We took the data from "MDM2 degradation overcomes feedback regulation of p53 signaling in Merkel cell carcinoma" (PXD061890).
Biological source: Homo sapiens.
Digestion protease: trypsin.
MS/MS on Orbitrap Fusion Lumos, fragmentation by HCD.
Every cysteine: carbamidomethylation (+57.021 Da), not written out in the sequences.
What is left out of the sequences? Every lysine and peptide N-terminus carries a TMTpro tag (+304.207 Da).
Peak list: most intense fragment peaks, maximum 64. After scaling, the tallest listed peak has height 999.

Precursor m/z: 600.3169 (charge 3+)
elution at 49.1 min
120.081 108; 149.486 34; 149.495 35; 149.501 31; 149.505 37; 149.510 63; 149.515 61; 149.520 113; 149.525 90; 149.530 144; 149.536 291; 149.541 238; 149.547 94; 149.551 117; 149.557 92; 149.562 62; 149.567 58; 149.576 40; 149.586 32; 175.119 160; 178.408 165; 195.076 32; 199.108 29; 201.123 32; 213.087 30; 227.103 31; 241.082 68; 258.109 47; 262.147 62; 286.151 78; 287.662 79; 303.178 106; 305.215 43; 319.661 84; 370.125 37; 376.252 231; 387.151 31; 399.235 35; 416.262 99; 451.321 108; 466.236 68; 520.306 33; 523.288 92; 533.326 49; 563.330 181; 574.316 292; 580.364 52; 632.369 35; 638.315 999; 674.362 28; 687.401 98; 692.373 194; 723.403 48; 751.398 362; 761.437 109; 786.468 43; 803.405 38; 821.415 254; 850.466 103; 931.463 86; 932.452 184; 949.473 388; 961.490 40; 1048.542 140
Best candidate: AM(+15.99)DLVQEEFLQR, almost certain, 99%
Precursor mass error: +1.8 ppm
Matched intensity: 63%
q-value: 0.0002
Source protein: MYG1 exonuclease (MYG1, Q9HB07)
Protein's organism: Homo sapiens
Order not fixed by the main ion series: none
Annotated peaks: 175.119 = y1; 303.178 = y2; 416.262 = y3; 563.330 = y4; 692.373 = y5; 821.415 = y6; 949.473 = y7; 1048.542 = y8; 376.252 = b1; 523.288 = b2; 638.315 = b3; 751.398 = b4; 850.466 = b5; 286.151 = y2-NH3; 399.235 = y3-NH3; 674.362 = y5-H2O; 803.405 = y6-H2O; 931.463 = y7-H2O; 932.452 = y7-NH3; 466.236 = y7-H2O++; 574.316 = b3-CH4SO; 687.401 = b4-CH4SO; 786.468 = b5-CH4SO; 961.490 = b6-NH3; 723.403 = a4; 258.109 = internal-QE; 387.151 = internal-QEE; 120.081 = imm. F; 305.215 = tag ion